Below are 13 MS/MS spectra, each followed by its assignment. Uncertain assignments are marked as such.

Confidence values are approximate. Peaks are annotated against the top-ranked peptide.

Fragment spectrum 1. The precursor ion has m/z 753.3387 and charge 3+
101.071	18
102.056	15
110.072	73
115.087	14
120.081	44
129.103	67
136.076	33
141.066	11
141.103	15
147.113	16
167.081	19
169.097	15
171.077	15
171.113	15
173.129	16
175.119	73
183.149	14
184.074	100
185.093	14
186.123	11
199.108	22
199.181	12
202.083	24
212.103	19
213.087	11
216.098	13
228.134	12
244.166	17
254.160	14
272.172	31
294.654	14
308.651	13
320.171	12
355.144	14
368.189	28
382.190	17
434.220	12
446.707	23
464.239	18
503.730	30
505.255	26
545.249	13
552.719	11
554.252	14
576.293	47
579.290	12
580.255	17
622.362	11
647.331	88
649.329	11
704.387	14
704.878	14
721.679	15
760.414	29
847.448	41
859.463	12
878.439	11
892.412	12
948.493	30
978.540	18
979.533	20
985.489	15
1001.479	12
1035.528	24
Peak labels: no ion series assigned
Rank 1: no confident match
Neutral mass: 2256.994 Da

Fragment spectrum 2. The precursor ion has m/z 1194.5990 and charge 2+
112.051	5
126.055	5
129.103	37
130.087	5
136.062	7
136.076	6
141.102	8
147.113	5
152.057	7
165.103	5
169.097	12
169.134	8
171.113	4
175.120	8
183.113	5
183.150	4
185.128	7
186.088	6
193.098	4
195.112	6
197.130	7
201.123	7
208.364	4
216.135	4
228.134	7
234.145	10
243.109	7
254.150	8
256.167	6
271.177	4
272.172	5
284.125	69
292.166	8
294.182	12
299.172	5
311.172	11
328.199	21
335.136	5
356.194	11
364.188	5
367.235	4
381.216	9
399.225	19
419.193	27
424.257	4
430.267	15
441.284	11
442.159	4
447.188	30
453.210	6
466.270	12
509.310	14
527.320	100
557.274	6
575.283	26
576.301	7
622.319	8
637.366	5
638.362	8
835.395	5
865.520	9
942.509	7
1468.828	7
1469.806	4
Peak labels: 147.113 -> y1+, 234.145 -> y2+, 430.267 -> y4+, 527.320 -> y5+, 865.520 -> y8+, 129.103 -> y1-H2O+, 130.087 -> y1-NH3+, 216.135 -> y2-H2O+, 509.310 -> y5-H2O+, 637.366 -> y6-H2O+, 201.123 -> a2+, 284.125 -> int PAD, 294.182 -> int PPV, 381.216 -> int PPVS, 424.257 -> int KPPT, 447.188 -> int PADY, 466.270 -> int PPTAV, 575.283 -> int PADYK, 136.076 -> immonium Y
Rank 1: EVPADYKPPTAVSS[+79.9663]PIQPPVSK via the M+1 peak, long shot / EVPADYKPPTAVS[+79.9663]SPIQPPVSK via the M+1 peak, long shot / EVPADYKPPT[+79.9663]AVSSPIQPPVSK via the M+1 peak, long shot
Neutral mass: 2387.183 Da (M+1 peak)

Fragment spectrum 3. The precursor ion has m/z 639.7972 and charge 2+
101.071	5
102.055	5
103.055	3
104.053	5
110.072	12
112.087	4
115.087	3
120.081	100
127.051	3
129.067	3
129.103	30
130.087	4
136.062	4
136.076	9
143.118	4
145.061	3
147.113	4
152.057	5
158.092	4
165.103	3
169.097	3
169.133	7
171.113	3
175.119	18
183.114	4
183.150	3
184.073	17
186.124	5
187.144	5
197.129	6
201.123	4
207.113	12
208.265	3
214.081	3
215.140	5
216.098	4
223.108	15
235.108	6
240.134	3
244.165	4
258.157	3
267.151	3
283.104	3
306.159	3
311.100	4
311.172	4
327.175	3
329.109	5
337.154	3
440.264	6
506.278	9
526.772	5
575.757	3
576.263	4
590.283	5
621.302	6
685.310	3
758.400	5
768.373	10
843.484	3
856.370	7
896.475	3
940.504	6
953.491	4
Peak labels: 223.108 -> y2+, 258.157 -> b2+, 685.310 -> b5+, 856.370 -> b7+, 327.175 -> b3-H3PO4+, 440.264 -> b4-H3PO4+, 758.400 -> b7-H3PO4+, 112.087 -> immonium R-NH3, 120.081 -> immonium F
Rank 1: RTS[+79.9663]LFGNLSFG, likely
Neutral mass: 1277.580 Da

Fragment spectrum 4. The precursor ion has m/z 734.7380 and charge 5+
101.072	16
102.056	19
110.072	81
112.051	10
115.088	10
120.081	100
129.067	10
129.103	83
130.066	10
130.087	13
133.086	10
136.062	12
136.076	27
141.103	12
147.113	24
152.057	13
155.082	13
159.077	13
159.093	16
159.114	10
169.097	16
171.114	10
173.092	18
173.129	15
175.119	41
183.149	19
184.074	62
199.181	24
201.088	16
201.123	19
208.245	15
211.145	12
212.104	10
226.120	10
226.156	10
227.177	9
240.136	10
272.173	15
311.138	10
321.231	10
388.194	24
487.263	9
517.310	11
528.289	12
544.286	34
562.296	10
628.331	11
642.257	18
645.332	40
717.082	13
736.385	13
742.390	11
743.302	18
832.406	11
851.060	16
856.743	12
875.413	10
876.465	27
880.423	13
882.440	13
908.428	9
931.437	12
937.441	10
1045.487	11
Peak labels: 175.119 -> y1+, 642.257 -> y6+, 743.302 -> y7+, 226.156 -> b2+, 736.385 -> b13++, 388.194 -> y4-H3PO4+, 487.263 -> y5-H3PO4+, 544.286 -> y6-H3PO4+, 645.332 -> y7-H3PO4+, 321.231 -> b3-H2O+, 101.072 -> immonium Q, 110.072 -> immonium H
Rank 1: KPLHTQVSQLSHDANGDSDHAN[+0.9840]GTGATSVTGVS[+79.9663]SGR, long shot / KPLHTQVSQLSHDAN[+0.9840]GDSDHANGTGATSVTGVS[+79.9663]SGR, long shot / KPLHTQVSQLSHDANGDSDHANGTGATSVTGVS[+79.9663]SGR via the M+1 peak, long shot / KPLHTQVSQLSHDANGDSDHANGTGATSVTGVSS[+79.9663]GR via the M+1 peak, long shot
Neutral mass: 3668.654 Da

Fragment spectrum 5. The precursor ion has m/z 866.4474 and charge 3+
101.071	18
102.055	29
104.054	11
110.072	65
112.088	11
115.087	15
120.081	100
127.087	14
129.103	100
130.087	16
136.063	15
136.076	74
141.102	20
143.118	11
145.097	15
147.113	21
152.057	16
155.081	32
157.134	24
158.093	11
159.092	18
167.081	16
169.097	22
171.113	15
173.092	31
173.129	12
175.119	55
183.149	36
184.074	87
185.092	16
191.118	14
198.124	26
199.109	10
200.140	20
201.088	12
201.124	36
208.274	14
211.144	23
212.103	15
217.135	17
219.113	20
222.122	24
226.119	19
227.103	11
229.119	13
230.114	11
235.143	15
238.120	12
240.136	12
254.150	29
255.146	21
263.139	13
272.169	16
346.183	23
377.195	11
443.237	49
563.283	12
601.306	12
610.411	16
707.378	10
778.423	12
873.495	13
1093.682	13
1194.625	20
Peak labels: 175.119 -> y1+, 873.495 -> y8+, 1194.625 -> y11+, 158.093 -> y1-NH3+, 198.124 -> b2-H3PO4+, 255.146 -> b3-H3PO4+, 707.378 -> b9-H3PO4+, 778.423 -> b10-H3PO4+, 112.088 -> immonium R-NH3, 136.076 -> immonium Y
Rank 1: S[+79.9663]KGPGGGLAAIATAGLGTYAANKLNSR via the M+1 peak, likely
Neutral mass: 2596.320 Da (M+1 peak)

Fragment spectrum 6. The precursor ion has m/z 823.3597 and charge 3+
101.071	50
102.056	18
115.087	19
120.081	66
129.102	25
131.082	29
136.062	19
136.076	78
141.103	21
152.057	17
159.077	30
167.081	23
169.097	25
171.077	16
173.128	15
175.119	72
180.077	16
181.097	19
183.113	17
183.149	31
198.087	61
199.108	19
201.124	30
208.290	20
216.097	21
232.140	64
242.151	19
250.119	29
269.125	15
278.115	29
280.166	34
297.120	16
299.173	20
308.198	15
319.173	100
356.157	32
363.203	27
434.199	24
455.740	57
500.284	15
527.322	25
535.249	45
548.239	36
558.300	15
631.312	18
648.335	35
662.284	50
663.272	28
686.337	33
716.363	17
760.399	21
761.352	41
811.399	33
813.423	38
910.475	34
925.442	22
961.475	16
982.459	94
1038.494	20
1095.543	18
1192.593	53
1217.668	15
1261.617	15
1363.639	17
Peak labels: 175.119 -> y1+, 232.140 -> y2+, 548.239 -> y6+, 662.284 -> y7+, 761.352 -> y8+, 961.475 -> y10+, 199.108 -> b2+, 181.097 -> b2-H2O+, 101.071 -> immonium Q, 120.081 -> immonium F, 136.076 -> immonium Y
Rank 1: TPTT[+79.9663]PTYQFSGSTGSLVNGSGDGR via the M+1 peak, long shot / TPTTPTYQFSGS[+79.9663]TGSLVNGSGDGR via the M+1 peak, long shot / TPTTPTYQFS[+79.9663]GSTGSLVNGSGDGR via the M+1 peak, long shot / TPTTPTYQFSGST[+79.9663]GSLVNGSGDGR via the M+1 peak, long shot
Neutral mass: 2467.057 Da (M+1 peak)

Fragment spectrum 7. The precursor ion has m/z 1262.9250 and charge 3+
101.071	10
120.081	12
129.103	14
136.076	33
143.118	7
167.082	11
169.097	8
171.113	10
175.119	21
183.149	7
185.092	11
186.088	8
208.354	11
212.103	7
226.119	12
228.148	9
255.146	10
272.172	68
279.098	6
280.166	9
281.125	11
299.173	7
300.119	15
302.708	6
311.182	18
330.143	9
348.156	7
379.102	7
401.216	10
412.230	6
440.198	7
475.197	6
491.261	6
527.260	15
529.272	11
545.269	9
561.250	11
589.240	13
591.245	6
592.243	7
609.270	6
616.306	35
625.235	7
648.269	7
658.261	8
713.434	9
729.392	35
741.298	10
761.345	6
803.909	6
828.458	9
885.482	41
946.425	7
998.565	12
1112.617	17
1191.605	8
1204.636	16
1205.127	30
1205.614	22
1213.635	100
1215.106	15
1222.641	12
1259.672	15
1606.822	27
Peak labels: 175.119 -> y1+, 272.172 -> y2+, 401.216 -> y3+, 529.272 -> y4+, 616.306 -> y5+, 729.392 -> y6+, 828.458 -> y7+, 885.482 -> y8+, 998.565 -> y9+, 1112.617 -> y10+, 1259.672 -> y11+, 1606.822 -> y14+, 803.909 -> y14++, 212.103 -> b2+, 379.102 -> b3+, 589.240 -> b5+, 255.146 -> y2-NH3+, 281.125 -> b3-H3PO4+, 491.261 -> b5-H3PO4+, 658.261 -> b6-H2O+, 143.118 -> int GL-CO, 167.082 -> int PS-H2O, 171.113 -> int GL, 185.092 -> int PS, 186.088 -> int GQ, 226.119 -> int PQ, 279.098 -> int DY, 299.173 -> int LGQ, 300.119 -> int PSD, 330.143 -> int PSY-H2O, 348.156 -> int PSY, 475.197 -> int PS[+79.9663]PL, 591.245 -> int PSDYGA, 609.270 -> int PSYFN, 101.071 -> immonium Q, 120.081 -> immonium F, 136.076 -> immonium Y, 592.243 -> int PSDYGA isotope
Rank 1: NPS[+79.9663]PLSTPQMTPSDYGAGLGQPSYFNLGVLSQEPR via the M+1 peak, very likely
Elemental formula: C163H250N43O57PS
Neutral mass: 3785.753 Da (M+1 peak)

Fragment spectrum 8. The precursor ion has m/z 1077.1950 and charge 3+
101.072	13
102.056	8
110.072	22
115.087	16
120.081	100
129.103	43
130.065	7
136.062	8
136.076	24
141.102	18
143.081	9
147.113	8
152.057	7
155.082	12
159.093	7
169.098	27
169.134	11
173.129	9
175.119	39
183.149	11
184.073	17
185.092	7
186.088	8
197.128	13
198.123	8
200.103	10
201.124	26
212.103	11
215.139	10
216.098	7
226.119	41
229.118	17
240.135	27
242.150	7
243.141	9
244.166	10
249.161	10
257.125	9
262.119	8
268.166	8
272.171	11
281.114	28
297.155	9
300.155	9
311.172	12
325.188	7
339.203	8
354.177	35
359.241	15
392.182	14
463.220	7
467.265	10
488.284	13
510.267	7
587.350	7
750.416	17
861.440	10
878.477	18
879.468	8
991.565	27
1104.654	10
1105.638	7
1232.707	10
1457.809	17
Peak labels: 175.119 -> y1+, 359.241 -> y3+, 488.284 -> y4+, 587.350 -> y5+, 750.416 -> y6+, 878.477 -> y7+, 991.565 -> y8+, 1104.654 -> y9+, 1232.707 -> y10+, 1457.809 -> y12+, 392.182 -> b3+, 463.220 -> b4+, 861.440 -> b8+, 249.161 -> a2+, 300.155 -> int DAL, 354.177 -> int QPQ, 467.265 -> int PQQI, 101.072 -> immonium Q, 102.056 -> immonium E, 136.076 -> immonium Y
Rank 1: LYDALEGVQSELGTS[+79.9663]QPQQIIQYVEALR via the M+1 peak, long shot / LYDALEGVQS[+79.9663]ELGTSQPQQIIQYVEALR via the M+1 peak, long shot / LYDALEGVQSELGT[+79.9663]SQPQQIIQYVEALR via the M+1 peak, long shot / LYDALEGVQS[+79.9663]ELGTSQ[+0.9840]PQQIIQYVEALR, long shot
Neutral mass: 3228.563 Da (M+1 peak)

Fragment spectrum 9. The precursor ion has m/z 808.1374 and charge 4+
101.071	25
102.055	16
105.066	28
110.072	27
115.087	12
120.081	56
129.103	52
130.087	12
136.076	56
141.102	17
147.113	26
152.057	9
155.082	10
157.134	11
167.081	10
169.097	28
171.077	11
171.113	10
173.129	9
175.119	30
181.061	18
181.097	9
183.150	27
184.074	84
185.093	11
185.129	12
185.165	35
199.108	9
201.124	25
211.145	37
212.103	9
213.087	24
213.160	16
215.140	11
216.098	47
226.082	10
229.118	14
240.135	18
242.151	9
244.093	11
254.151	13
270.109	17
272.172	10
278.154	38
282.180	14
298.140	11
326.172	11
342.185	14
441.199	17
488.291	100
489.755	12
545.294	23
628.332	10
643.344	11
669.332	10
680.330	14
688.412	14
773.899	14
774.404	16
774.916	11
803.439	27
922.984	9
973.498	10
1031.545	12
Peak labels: 147.113 -> y1+, 278.154 -> y2+, 488.291 -> y4+, 688.412 -> y6+, 803.439 -> y7+, 1031.545 -> y9+, 216.098 -> b2+, 129.103 -> y1-H2O+, 130.087 -> y1-NH3+, 270.109 -> int GPD, 326.172 -> int PDL, 342.185 -> int PIM, 441.199 -> int PDLD, 101.071 -> immonium Q, 102.055 -> immonium E, 110.072 -> immonium H
Rank 1: SQGTST[+79.9663]PIHNILQNENGPDLDIDSIPIMK via the M+2 peak, long shot / SQGTS[+79.9663]TPIHNILQNENGPDLDIDSIPIMK via the M+2 peak, long shot / SQGT[+79.9663]STPIHNILQNENGPDLDIDSIPIMK via the M+2 peak, long shot / SQGT[+79.9663]STPIHNILQNEN[+0.9840]GPDLDIDSIPIMK via the M+1 peak, long shot
Neutral mass: 3228.520 Da (M+2 peak)

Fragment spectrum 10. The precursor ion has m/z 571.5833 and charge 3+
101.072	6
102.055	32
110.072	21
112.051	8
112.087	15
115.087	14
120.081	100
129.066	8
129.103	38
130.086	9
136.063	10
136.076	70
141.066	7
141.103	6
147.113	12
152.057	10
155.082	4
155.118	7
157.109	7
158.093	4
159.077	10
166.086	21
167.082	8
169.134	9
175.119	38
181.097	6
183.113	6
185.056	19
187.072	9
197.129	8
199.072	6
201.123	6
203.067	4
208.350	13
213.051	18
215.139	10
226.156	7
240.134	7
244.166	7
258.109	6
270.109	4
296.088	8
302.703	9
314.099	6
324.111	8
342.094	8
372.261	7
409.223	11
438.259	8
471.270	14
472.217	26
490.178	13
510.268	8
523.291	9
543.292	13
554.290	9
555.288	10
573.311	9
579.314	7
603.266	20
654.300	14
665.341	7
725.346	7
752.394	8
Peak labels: 166.086 -> y1+, 409.223 -> y3+, 654.300 -> y5+, 725.346 -> y6+, 324.111 -> b2+, 490.178 -> b4-H2O+, 523.291 -> b5-H3PO4+, 603.266 -> b5-H2O+, 112.087 -> immonium R-NH3, 120.081 -> immonium F, 136.076 -> immonium Y
Rank 1: RS[+79.9663]PSLYSDANMSRF via the M+2 peak, long shot / RSPSLY[+79.9663]SDANMSRF via the M+2 peak, long shot / RSPSLYS[+79.9663]DANMSRF via the M+2 peak, long shot
Neutral mass: 1711.728 Da (M+2 peak)

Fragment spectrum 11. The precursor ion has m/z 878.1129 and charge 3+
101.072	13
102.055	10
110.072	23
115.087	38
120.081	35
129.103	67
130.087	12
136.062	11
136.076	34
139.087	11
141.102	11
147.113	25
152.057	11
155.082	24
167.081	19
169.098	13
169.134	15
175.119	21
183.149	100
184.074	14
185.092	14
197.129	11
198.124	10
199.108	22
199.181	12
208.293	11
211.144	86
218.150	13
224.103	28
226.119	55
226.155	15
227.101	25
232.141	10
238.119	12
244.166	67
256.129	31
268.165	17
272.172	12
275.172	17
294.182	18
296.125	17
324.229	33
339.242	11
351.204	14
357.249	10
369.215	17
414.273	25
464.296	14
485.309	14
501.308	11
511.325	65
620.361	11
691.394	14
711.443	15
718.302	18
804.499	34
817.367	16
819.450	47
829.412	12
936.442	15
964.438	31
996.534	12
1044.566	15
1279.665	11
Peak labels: 147.113 -> y1+, 244.166 -> y2+, 357.249 -> y3+, 414.273 -> y4+, 511.325 -> y5+, 804.499 -> y8+, 256.129 -> b3+, 369.215 -> b4+, 129.103 -> y1-H2O+, 130.087 -> y1-NH3+, 226.155 -> y2-H2O+, 339.242 -> y3-H2O+, 238.119 -> b3-H2O+, 351.204 -> b4-H2O+, 226.119 -> int GAP, 268.165 -> int PGL, 294.182 -> int PPV, 324.229 -> int PII
Rank 1: SAPIIAPTSGSGPGPS[+79.9663]PSGGAPPVPGLPK via the M+2 peak, toss-up / SAPIIAPTSGSGPGPSPS[+79.9663]GGAPPVPGLPK via the M+2 peak, long shot / SAPIIAPTSGS[+79.9663]GPGPSPSGGAPPVPGLPK via the M+2 peak, long shot / SAPIIAPT[+79.9663]SGSGPGPSPSGGAPPVPGLPK via the M+2 peak, long shot
Neutral mass: 2631.317 Da (M+2 peak)

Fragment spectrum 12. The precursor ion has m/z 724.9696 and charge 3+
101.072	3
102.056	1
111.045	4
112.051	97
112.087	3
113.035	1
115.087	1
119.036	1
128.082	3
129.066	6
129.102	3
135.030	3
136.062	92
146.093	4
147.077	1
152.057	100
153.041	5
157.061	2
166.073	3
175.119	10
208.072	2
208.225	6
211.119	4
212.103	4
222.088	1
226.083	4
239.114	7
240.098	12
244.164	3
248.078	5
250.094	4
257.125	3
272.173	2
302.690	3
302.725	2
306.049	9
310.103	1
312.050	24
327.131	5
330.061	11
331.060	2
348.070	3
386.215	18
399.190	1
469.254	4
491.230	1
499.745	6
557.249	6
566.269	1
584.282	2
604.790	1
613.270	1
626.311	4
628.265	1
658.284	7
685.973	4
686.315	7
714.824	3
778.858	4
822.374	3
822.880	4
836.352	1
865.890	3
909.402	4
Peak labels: 175.119 -> y1+, 386.215 -> y3+, 257.125 -> b2+, 469.254 -> y4-H3PO4+, 584.282 -> y5-H3PO4+, 499.745 -> y9-H3PO4++, 557.249 -> y10-H3PO4++, 658.284 -> y12-H3PO4++, 714.824 -> y13-H3PO4++, 778.858 -> y15-H3PO4++, 822.374 -> y16-H3PO4++, 865.890 -> y17-H3PO4++, 909.402 -> y18-H3PO4++, 239.114 -> b2-H2O+, 240.098 -> b2-NH3+, 327.131 -> b3-NH3+, 628.265 -> b7-H2O+, 101.072 -> a1+, 112.087 -> immonium R-NH3, 822.880 -> y16-H3PO4++ isotope
Rank 1: QQSSSGAISDDNSGRDT[+79.9663]PNR via the M+1 peak, likely
Neutral mass: 2171.887 Da (M+1 peak)

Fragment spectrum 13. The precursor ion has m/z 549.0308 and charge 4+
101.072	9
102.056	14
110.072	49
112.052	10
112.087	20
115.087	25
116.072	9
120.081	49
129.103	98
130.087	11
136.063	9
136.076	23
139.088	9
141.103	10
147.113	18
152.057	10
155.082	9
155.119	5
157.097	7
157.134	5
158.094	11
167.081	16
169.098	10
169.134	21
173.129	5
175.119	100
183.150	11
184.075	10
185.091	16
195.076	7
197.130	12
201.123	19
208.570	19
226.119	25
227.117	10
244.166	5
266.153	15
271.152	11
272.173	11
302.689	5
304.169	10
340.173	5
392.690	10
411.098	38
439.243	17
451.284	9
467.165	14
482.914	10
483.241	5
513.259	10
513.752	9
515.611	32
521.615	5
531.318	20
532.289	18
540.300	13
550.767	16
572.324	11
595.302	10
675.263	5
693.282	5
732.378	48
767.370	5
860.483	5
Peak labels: 175.119 -> y1+, 732.378 -> y6+, 860.483 -> y7+, 572.324 -> y10++, 271.152 -> b2+, 158.094 -> y1-NH3+, 340.173 -> b3-H3PO4+, 439.243 -> b4-H3PO4+, 693.282 -> b6-H2O+, 101.072 -> immonium Q, 112.087 -> immonium R-NH3, 120.081 -> immonium F
Rank 1: RNS[+79.9663]VSSPQISPVKPAFQNR via the M+1 peak, long shot / RNSVSS[+79.9663]PQISPVKPAFQNR via the M+1 peak, long shot
Neutral mass: 2192.094 Da (M+1 peak)

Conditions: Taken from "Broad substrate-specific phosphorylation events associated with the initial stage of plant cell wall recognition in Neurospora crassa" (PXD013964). The sample originates from Neurospora crassa. Digestion: trypsin. Which instrument? Q Exactive.